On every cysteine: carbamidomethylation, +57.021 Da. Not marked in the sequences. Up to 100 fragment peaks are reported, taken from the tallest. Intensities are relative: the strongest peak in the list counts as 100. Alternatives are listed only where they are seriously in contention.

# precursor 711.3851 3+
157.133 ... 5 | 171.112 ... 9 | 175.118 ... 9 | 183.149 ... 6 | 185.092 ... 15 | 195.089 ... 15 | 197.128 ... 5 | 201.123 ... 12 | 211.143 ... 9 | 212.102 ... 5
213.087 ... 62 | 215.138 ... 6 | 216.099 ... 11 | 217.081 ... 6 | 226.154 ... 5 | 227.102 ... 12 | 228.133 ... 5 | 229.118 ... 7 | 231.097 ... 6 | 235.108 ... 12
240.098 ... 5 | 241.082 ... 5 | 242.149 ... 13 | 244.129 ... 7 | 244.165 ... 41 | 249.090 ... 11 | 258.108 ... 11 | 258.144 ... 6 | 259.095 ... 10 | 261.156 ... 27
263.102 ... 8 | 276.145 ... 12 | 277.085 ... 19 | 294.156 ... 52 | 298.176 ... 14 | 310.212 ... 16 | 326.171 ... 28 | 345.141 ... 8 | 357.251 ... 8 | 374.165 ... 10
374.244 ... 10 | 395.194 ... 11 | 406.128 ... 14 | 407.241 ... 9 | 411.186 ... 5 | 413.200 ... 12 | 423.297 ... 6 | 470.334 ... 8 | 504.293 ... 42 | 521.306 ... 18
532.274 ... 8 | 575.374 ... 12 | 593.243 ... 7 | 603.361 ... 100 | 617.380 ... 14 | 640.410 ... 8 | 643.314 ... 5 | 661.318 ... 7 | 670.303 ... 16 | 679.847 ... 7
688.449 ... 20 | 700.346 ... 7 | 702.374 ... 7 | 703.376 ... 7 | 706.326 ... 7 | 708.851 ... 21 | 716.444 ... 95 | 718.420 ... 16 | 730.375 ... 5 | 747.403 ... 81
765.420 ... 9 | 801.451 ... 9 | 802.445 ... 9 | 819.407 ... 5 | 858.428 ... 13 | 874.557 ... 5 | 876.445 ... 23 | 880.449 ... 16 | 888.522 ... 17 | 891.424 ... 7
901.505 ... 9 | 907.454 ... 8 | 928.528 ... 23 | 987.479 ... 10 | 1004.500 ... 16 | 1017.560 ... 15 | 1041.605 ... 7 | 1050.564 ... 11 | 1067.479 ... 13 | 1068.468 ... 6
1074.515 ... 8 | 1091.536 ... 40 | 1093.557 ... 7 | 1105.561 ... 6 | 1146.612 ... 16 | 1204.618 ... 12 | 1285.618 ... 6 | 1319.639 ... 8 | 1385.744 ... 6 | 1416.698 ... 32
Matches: {"HGVPIVIPDISQEPEFLNK": 0.99}
Formula: C98H154N24O29; Mass error: +1.0 ppm; Backbone bonds with an ion: 14 of 18; Taxon: Aquifex aeolicus; Observed mass: 2131.133 Da; Stretches of unproven order: H1-G2, P4-I5, P14-E15, N18-K19
Ion assignments: b6 at 603.361; b7 at 716.444; y6 at 747.403; int. PD at 213.087; b3 at 294.156; b5 at 504.293; y9 at 1091.536; y12 at 1416.698; int. IPD at 326.171; y2 at 261.156; b9 at 928.528; y7 at 876.445; y12++ at 708.851; a7 at 688.449; y4 at 521.306; int. PDISQE at 670.303; int. VPI at 310.212; y8 at 1004.500; b2 at 195.089; int. PD-CO at 185.092; y7-H2O at 858.428; b3-H2O at 276.145; int. PDIS at 413.200; y10 at 1204.618; int. IS at 201.123; int. EP at 227.102; int. QE at 258.108; int. SQ at 216.099; y8-NH3 at 987.479; y3 at 374.244; int. PI at 211.143; int. SQE at 345.141; y9-NH3 at 1074.515; y11 at 1319.639; b10 at 1041.605; int. DI at 229.118; y2-NH3 at 244.129; y12-NH3++ at 700.346; int. PI-CO at 183.149; int. PIVI at 423.297; b13 at 1385.744; int. LN at 228.133; int. QE-H2O at 240.098; y6-NH3 at 730.375; int. VP at 197.128
Likely also present: GIALCFVDIEER [z=2] - b2 at 171.112; y1 at 175.118; b3 at 242.149; y5 at 661.318; y7 at 907.454; y8 at 1067.479

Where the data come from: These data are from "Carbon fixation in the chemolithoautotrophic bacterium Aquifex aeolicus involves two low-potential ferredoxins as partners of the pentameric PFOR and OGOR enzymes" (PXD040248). organism=Aquifex aeolicus. enzyme=trypsin. Setup: Q Exactive, HCD.